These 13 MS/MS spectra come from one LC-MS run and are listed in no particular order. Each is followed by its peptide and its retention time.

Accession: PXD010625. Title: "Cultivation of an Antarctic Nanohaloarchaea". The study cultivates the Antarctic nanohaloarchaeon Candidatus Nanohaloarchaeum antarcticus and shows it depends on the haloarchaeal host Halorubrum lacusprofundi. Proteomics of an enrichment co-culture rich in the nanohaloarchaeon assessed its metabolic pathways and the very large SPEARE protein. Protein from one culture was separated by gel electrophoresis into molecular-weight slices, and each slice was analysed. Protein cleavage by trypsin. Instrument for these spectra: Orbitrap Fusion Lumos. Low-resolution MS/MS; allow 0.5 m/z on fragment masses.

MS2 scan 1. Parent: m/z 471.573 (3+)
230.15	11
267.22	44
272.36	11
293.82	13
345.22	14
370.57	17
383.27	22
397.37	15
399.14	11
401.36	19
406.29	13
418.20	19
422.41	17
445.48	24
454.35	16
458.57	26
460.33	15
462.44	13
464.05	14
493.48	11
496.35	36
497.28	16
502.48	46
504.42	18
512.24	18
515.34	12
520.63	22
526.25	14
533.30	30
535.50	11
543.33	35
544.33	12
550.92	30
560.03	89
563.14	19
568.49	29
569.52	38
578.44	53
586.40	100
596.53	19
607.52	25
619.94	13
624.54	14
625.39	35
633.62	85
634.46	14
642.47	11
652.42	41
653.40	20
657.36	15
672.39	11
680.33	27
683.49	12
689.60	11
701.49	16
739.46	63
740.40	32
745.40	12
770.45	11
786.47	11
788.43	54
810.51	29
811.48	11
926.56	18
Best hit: FFDSKSDPGTLAK
Confidence: 99%
Assigned peaks: 586.40 is y6, 293.82 is y6^2, 701.49 is y7, 788.43 is y8, 502.48 is y10^2, 560.03 is y11^2, 633.62 is y12^2, 625.39 is b5, 267.22 is a2
Recorded at 26.8 min

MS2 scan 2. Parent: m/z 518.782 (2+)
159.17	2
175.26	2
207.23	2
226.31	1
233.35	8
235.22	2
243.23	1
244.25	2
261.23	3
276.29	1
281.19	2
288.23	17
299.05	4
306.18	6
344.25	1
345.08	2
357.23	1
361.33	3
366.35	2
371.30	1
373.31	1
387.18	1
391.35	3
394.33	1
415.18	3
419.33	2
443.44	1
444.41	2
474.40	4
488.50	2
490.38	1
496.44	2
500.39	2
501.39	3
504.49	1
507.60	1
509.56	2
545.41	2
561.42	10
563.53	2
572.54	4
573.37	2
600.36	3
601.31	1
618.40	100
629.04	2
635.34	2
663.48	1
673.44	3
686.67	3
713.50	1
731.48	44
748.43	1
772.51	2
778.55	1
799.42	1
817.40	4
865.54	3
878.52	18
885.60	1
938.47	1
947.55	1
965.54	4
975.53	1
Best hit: ASFIGSLWR
Confidence: 99%
Assigned peaks: 361.33 is y2, 474.40 is y3, 561.42 is y4, 281.19 is y4^2, 618.40 is y5, 731.48 is y6, 878.52 is y7, 965.54 is y8, 306.18 is b3, 600.36 is y5-H2O, 288.23 is b3-H2O, 545.41 is b6-H2O, 391.35 is a4, 601.31 is y5-H2O isotope
Recorded at 36.8 min

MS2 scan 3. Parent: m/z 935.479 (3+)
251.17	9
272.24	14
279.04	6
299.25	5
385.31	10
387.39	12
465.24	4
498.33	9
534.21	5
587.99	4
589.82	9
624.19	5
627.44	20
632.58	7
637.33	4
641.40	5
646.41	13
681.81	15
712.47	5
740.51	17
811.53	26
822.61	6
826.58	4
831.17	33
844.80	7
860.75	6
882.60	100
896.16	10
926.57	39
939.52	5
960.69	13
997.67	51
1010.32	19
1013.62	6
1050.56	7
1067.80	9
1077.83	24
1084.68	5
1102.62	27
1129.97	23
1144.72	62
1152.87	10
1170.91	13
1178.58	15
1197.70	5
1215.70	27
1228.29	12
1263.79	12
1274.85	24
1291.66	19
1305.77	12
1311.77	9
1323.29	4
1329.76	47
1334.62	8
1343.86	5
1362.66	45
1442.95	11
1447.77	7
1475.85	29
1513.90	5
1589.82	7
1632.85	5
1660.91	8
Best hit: DYADSVGGREQLAINAFADALEIIPR
Confidence: 99%
Assigned peaks: 272.24 is y2, 385.31 is y3, 498.33 is y4, 627.44 is y5, 740.51 is y6, 811.53 is y7, 926.57 is y8, 997.67 is y9, 1144.72 is y10, 1215.70 is y11, 1329.76 is y12, 1442.95 is y13, 1513.90 is y14, 1077.83 is y20^2, 1170.91 is y22^2, 1228.29 is y23^2, 1263.79 is y24^2, 279.04 is b2, 465.24 is b4, 1050.56 is b10, 1178.58 is b11, 589.82 is b11^2, 1291.66 is b12, 646.41 is b12^2, 1362.66 is b13, 681.81 is b13^2, 1475.85 is b14, 1589.82 is b15, 1660.91 is b16, 831.17 is b16^2, 1197.70 is y11-H2O, 1311.77 is y12-H2O, 534.21 is b5-H2O, 251.17 is a2
Recorded at 45.1 min

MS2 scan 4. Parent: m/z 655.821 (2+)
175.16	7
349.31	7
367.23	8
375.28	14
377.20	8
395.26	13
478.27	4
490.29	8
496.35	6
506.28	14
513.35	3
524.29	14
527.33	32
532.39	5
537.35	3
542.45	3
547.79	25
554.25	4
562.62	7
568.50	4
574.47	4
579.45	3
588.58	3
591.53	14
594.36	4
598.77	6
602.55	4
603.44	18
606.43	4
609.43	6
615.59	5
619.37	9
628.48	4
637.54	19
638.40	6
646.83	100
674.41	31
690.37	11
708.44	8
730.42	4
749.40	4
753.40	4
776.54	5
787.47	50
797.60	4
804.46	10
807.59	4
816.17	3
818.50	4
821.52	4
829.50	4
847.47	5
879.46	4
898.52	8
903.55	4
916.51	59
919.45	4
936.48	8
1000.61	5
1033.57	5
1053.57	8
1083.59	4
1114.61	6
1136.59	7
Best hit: EGAHELALDAER
Confidence: 99%
Assigned peaks: 175.16 is y1, 375.28 is y3, 490.29 is y4, 603.44 is y5, 674.41 is y6, 787.47 is y7, 916.51 is y8, 1053.57 is y9, 527.33 is y9^2, 591.53 is y11^2, 395.26 is b4, 524.29 is b5, 637.54 is b6, 708.44 is b7, 821.52 is b8, 936.48 is b9, 1136.59 is b11, 898.52 is y8-H2O, 377.20 is b4-H2O, 506.28 is b5-H2O, 619.37 is b6-H2O, 690.37 is b7-H2O, 804.46 is b8-NH3, 367.23 is a4, 496.35 is a5, 646.83 is p-H2O^2, 638.40 is b6 isotope
Recorded at 25.5 min

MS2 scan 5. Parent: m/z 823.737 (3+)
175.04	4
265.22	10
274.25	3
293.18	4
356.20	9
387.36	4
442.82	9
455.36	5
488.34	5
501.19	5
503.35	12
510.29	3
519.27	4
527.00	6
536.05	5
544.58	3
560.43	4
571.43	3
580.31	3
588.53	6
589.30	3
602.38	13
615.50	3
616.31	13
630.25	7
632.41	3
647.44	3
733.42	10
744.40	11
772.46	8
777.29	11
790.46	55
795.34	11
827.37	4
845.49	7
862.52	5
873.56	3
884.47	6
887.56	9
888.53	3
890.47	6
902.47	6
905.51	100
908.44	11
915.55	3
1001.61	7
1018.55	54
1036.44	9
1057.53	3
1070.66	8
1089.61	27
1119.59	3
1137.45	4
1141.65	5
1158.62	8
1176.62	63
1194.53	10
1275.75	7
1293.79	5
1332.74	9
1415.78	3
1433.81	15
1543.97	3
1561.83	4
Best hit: EYPEEFIQTGVSAIDGMNTLVR
Confidence: 99%
Assigned peaks: 175.04 is y1, 274.25 is y2, 387.36 is y3, 488.34 is y4, 602.38 is y5, 733.42 is y6, 790.46 is y7, 905.51 is y8, 1018.55 is y9, 1089.61 is y10, 1176.62 is y11, 1275.75 is y12, 1332.74 is y13, 1433.81 is y14, 1561.83 is y15, 293.18 is b2, 519.27 is b4, 795.34 is b6, 908.44 is b7, 1036.44 is b8, 1137.45 is b9, 1194.53 is b10, 647.44 is b11^2, 887.56 is y8-H2O, 1001.61 is y9-NH3, 1158.62 is y11-H2O, 1415.78 is y14-H2O, 902.47 is y17-H2O^2, 501.19 is b4-H2O, 630.25 is b5-H2O, 777.29 is b6-H2O, 890.47 is b7-H2O, 1119.59 is b9-H2O, 265.22 is a2
Recorded at 42.3 min

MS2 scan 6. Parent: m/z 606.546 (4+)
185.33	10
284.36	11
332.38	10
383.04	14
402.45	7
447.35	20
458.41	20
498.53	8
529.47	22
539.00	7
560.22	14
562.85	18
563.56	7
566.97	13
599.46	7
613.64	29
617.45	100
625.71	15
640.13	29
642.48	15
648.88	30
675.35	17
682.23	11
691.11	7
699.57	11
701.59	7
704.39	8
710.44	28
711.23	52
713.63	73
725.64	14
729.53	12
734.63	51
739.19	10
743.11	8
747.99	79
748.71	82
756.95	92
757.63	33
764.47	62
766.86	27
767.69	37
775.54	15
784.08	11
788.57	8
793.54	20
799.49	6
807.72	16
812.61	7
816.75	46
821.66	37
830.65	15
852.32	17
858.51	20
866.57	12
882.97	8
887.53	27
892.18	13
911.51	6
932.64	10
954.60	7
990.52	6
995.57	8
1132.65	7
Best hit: NFRPTIHEETAESFFGIDGGAK
Confidence: 99%
Assigned peaks: 332.38 is y4, 447.35 is y5, 560.22 is y6, 617.45 is y7, 764.47 is y8, 383.04 is y8^2, 911.51 is y9, 729.53 is b6, 866.57 is b7, 995.57 is b8, 498.53 is b8^2, 562.85 is b9^2, 613.64 is b10^2, 648.88 is b11^2, 713.63 is b12^2, 756.95 is b13^2, 830.65 is b14^2, 932.64 is b16^2, 640.13 is b11-H2O^2, 704.39 is b12-H2O^2, 747.99 is b13-H2O^2, 821.66 is b14-H2O^2, 701.59 is a6
Recorded at 32.7 min

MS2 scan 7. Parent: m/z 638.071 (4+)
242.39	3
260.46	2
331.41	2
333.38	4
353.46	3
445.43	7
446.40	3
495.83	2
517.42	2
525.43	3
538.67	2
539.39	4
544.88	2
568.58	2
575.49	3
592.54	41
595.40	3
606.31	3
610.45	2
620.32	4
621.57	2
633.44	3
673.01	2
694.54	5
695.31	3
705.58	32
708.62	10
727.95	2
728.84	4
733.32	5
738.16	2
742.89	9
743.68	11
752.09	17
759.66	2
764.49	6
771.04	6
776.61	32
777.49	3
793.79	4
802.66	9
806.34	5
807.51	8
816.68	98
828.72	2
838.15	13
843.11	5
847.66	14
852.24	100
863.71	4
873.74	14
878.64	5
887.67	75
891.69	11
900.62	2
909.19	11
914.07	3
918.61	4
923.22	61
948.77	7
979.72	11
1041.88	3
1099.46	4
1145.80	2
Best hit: MDDELRERVEAASEAAALFNALK
Confidence: 99%
Assigned peaks: 331.41 is y3, 445.43 is y4, 592.54 is y5, 705.58 is y6, 353.46 is y6^2, 776.61 is y7, 847.66 is y8, 918.61 is y9, 673.01 is b11^2, 708.62 is b12^2, 752.09 is b13^2, 816.68 is b14^2, 852.24 is b15^2, 887.67 is b16^2, 923.22 is b17^2, 979.72 is b18^2, 242.39 is y2-H2O, 575.49 is y5-NH3, 900.62 is y9-H2O, 694.54 is y14-H2O^2, 742.89 is b13-H2O^2, 807.51 is b14-H2O^2, 777.49 is y7 isotope
Recorded at 40.1 min

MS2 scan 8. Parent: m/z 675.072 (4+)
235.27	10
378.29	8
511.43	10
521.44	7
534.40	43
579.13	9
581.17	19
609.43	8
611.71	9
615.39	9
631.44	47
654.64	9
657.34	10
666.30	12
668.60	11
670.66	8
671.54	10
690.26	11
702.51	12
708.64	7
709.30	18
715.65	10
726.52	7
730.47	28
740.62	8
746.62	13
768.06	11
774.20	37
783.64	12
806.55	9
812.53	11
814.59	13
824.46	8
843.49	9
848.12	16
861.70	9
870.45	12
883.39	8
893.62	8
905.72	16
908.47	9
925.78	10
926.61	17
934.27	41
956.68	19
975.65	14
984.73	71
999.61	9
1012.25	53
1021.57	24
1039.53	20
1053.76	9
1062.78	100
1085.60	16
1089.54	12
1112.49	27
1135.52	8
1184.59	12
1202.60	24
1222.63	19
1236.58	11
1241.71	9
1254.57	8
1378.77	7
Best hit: RVYDPVTGDEDDIHELEVSYAFK
Confidence: 99%
Assigned peaks: 615.39 is y5, 843.49 is y7, 956.68 is y8, 1085.60 is y9, 1222.63 is y10, 668.60 is y11^2, 783.64 is y13^2, 905.72 is y15^2, 934.27 is y16^2, 984.73 is y17^2, 534.40 is b4, 631.44 is b5, 730.47 is b6, 1202.60 is b21^2, 870.45 is b8-H2O, 702.51 is a6, 848.12 is y14^2 or y22^3, 975.65 is y17-H2O^2 or a9, 670.66 is p-H2O^4
Recorded at 34.6 min

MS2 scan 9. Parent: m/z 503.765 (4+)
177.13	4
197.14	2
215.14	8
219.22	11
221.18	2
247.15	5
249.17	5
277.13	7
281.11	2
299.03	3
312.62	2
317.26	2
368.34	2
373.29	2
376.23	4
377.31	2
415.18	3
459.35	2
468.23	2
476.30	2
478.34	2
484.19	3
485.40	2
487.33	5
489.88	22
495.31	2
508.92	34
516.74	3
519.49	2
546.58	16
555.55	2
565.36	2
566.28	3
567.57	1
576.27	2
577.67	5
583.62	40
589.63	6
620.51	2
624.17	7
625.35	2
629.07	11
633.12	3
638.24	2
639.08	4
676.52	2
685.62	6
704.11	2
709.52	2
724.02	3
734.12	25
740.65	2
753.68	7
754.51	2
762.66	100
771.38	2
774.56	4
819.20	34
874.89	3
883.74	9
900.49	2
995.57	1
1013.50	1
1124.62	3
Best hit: VFEIGPIFRAEEHNTPR
Confidence: 99%
Assigned peaks: 487.33 is y4, 624.17 is y5, 555.55 is y9^2, 629.07 is y10^2, 685.62 is y11^2, 734.12 is y12^2, 489.88 is y12^3, 762.66 is y13^2, 508.92 is y13^3, 819.20 is y14^2, 883.74 is y15^2, 247.15 is b2, 376.23 is b3, 583.62 is y15-H2O^3, 219.22 is a2
Recorded at 33.2 min

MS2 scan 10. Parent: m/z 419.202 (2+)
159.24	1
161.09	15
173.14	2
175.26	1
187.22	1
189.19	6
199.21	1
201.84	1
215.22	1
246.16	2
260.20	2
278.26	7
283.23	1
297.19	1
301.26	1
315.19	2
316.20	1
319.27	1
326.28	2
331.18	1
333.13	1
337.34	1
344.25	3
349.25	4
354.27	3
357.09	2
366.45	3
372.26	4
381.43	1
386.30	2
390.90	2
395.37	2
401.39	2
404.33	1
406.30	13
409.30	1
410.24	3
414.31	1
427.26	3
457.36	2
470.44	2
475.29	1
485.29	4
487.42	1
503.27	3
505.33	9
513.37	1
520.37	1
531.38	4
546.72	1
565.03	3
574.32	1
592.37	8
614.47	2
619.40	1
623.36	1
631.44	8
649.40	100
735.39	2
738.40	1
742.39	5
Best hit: GMGSVGAMK
Confidence: 99%
Assigned peaks: 278.26 is y2, 349.25 is y3, 406.30 is y4, 505.33 is y5, 592.37 is y6, 649.40 is y7, 189.19 is b2, 631.44 is y7-H2O, 161.09 is a2, 410.24 is p-H2O^2
Recorded at 23.9 min

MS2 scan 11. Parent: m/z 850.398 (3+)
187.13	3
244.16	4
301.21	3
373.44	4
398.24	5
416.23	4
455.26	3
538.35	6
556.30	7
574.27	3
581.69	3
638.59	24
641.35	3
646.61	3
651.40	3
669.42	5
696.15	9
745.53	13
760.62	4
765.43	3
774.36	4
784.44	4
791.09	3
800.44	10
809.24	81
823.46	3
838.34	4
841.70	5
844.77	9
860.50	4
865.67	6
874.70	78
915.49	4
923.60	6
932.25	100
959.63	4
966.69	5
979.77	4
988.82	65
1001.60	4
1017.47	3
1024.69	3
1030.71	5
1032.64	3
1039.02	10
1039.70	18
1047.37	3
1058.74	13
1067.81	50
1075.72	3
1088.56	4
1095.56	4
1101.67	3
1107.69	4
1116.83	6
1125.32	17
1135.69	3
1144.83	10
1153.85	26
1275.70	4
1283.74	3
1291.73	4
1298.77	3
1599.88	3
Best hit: GGEGDGTIDMPEDLSGSADLTTVRR
Confidence: 99%
Assigned peaks: 745.53 is y6, 373.44 is y6^2, 860.50 is y7, 1075.72 is y10, 538.35 is y10^2, 1275.70 is y12, 638.59 is y12^2, 696.15 is y13^2, 760.62 is y14^2, 809.24 is y15^2, 874.70 is y16^2, 932.25 is y17^2, 988.82 is y18^2, 1039.02 is y19^2, 1067.81 is y20^2, 1125.32 is y21^2, 1153.85 is y22^2, 244.16 is b3, 301.21 is b4, 416.23 is b5, 574.27 is b7, 959.63 is b20^2, 398.24 is b5-H2O, 455.26 is b6-H2O, 556.30 is b7-H2O, 669.42 is b8-H2O, 784.44 is b9-H2O, 915.49 is b10-H2O, 774.36 is a9, 1058.74 is y20-H2O^2 or y10-NH3, 844.77 is p-H2O^3
Recorded at 32.2 min

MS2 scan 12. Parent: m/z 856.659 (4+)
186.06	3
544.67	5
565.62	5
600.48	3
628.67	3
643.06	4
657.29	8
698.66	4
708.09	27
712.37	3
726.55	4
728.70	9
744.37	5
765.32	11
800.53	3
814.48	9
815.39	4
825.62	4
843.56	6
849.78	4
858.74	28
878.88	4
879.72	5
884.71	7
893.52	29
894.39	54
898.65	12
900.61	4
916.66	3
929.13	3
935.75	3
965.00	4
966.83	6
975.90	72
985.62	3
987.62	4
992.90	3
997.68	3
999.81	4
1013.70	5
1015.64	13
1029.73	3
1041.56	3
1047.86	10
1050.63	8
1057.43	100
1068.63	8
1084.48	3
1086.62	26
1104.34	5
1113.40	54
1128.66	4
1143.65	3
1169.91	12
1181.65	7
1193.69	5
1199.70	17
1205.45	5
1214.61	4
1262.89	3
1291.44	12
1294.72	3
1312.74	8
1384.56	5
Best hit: IAVDEESVGDALLYYASVDERDDGLYTTTSR
Confidence: 99%
Assigned peaks: 728.70 is y6, 898.65 is y8, 1013.70 is y9, 1128.66 is y10, 643.06 is y11^2, 765.32 is y13^2, 814.48 is y14^2, 893.52 is y16^2, 1113.40 is y19^2, 1169.91 is y20^2, 1205.45 is y21^2, 1262.89 is y22^2, 1291.44 is y23^2, 894.39 is y24^3, 1384.56 is y25^2, 657.29 is b6, 744.37 is b7, 843.56 is b8, 900.61 is b9, 1015.64 is b10, 1086.62 is b11, 1199.70 is b12, 1312.74 is b13, 726.55 is b7-H2O, 825.62 is b8-H2O, 1068.63 is b11-H2O, 1181.65 is b12-H2O, 1294.72 is b13-H2O, 1047.86 is y28^3 or y18-H2O^2
Recorded at 40.3 min

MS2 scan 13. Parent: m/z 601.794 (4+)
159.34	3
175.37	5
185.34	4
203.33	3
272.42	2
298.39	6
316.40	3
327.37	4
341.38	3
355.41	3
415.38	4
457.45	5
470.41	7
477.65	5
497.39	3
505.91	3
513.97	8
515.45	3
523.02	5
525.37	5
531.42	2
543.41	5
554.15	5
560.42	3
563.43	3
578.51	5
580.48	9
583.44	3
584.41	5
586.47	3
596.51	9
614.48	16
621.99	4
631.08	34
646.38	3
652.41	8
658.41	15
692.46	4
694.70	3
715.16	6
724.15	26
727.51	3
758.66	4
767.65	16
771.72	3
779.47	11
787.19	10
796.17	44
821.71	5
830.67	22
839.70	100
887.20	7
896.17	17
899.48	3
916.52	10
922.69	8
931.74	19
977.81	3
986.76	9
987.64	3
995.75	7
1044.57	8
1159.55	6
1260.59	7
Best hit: TTLVQALSGSWTDQHSEEMKR
Confidence: 99%
Assigned peaks: 563.43 is y4, 692.46 is y5, 779.47 is y6, 916.52 is y7, 1044.57 is y8, 1159.55 is y9, 580.48 is y9^2, 1260.59 is y10, 631.08 is y10^2, 724.15 is y11^2, 767.65 is y12^2, 796.17 is y13^2, 839.70 is y14^2, 896.17 is y15^2, 931.74 is y16^2, 995.75 is y17^2, 316.40 is b3, 415.38 is b4, 543.41 is b5, 727.51 is b7, 899.48 is y7-NH3, 787.19 is y13-H2O^2, 830.67 is y14-H2O^2, 922.69 is y16-H2O^2, 525.37 is b5-H2O, 596.51 is b6-H2O, 586.47 is a6, 614.48 is b6 or b12-H2O^2
Recorded at 33.8 min